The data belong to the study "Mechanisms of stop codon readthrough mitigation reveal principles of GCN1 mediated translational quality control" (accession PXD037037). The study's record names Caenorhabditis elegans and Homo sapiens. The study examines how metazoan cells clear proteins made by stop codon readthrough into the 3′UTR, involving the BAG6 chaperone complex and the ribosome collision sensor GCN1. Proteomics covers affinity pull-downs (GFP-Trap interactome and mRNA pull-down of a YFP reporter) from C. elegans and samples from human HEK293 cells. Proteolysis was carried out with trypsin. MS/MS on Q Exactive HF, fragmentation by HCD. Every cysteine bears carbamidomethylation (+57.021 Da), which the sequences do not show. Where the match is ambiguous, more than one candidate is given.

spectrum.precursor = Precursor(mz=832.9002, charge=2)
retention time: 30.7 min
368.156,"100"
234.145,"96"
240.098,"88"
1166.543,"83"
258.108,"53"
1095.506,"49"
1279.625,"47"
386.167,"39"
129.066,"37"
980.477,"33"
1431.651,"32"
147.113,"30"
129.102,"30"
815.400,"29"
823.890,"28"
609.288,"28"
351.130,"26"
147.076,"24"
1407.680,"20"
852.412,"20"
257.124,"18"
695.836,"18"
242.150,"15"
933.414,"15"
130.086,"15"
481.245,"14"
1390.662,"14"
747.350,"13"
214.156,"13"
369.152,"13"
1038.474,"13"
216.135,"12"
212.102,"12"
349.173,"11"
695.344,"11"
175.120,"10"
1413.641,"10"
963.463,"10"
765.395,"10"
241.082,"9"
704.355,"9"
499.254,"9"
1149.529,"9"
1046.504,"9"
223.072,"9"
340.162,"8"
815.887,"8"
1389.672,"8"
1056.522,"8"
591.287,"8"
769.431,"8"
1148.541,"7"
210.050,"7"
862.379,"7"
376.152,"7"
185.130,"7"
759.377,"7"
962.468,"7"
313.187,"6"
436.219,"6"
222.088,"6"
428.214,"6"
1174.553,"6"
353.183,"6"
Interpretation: EQQLADQSRPYDSK
Assignment confidence: 99%
Modifications: none
Calculated mass: 1663.7802 Da
Error: +3.4 ppm
Matched intensity: 78%
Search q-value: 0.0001
Protein: Myosin-1 (myo-1, P02567)
Measured neutral mass: 1663.786 Da
Stretches of unproven order: E1-Q2, P10-Y11
Assigned peaks: y1 +K 147.113, y2 +S 234.145, y3 +D 349.173, y5 +PY 609.288, y6 +R 765.395, y7 +S 852.412, y8 +Q 980.477, y9 +D 1095.506, y10 +A 1166.543, y11 +L 1279.625, y12 +Q 1407.680, y12++ 704.355, b2 +EQ 258.108, b3 +Q 386.167, b4 +L 499.254, b12 1431.651, y1-H2O 129.102, y1-NH3 130.086, y2-H2O 216.135, y8-H2O 962.468, y8-NH3 963.463, y10-H2O 1148.541, y10-NH3 1149.529, y12-H2O 1389.672, y12-NH3 1390.662, y12-H2O++ 695.344, y12-NH3++ 695.836, y13-H2O++ 759.377, b2-H2O 240.098, b2-NH3 241.082, b3-H2O 368.156, b4-H2O 481.245, b12-H2O 1413.641, precursor-H2O++ 823.890, int(LA) 185.130, int(QL-CO) 214.156, int(QL) 242.150, int(QQ) 257.124, int(QLA) 313.187, int(PYD) 376.152, int(QLAD) 428.214